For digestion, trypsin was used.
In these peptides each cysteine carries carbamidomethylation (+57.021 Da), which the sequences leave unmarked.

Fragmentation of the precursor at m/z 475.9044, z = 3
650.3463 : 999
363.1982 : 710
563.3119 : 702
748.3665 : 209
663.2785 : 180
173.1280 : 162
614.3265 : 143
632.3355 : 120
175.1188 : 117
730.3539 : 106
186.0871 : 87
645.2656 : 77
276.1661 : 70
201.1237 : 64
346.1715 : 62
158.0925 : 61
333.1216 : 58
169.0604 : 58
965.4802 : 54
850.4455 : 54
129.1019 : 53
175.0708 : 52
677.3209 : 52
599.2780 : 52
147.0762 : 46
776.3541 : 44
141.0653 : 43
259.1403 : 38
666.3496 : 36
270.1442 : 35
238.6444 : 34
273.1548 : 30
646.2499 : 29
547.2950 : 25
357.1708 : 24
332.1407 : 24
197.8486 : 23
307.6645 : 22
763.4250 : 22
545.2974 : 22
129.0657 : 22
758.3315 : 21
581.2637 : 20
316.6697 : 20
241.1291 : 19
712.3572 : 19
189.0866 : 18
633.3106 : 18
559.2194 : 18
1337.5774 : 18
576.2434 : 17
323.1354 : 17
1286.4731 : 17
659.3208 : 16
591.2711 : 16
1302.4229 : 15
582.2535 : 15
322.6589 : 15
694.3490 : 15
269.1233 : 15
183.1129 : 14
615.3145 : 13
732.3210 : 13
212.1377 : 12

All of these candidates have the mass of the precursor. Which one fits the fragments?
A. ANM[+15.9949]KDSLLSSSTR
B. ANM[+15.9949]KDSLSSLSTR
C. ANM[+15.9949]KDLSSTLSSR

B (ANM[+15.9949]KDSLSSLSTR). Matched ions (b and y): 13 for A, 15 for B and 9 for C.

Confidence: 99%
Matched peaks: y6+ at 650.3463, y3+ at 363.1982, y5+ at 563.3119, a7+ at 748.3665, b6+ at 663.2785, internal-SL-CO at 173.1280, y6-H2O+ at 632.3355, y1+ at 175.1188, b2+ at 186.0871, b6-H2O+ at 645.2656, y2+ at 276.1661, internal-SL at 201.1237, y3-NH3+ at 346.1715, a2+ at 158.0925, b3+ at 333.1216, b2-NH3+ at 169.0604, y9+ at 965.4802, internal-SS at 175.0708, b6-CH4SO+ at 599.2780, internal-SS-CO at 147.0762, b7+ at 776.3541, y2-NH3+ at 259.1403, y4++ at 238.6444, y5-H2O++ at 273.1548, b6-NH3+ at 646.2499, y10++ at 547.2950, b6++ at 332.1407, y7+ at 763.4250, y5-H2O+ at 545.2974, y6-H2O++ at 316.6697, b7-CH4SO+ at 712.3572, internal-ST at 189.0866, b5-NH3+ at 559.2194, b5+ at 576.2434, b6-H2O++ at 323.1354, b3-CH4SO+ at 269.1233, internal-SL-H2O at 183.1129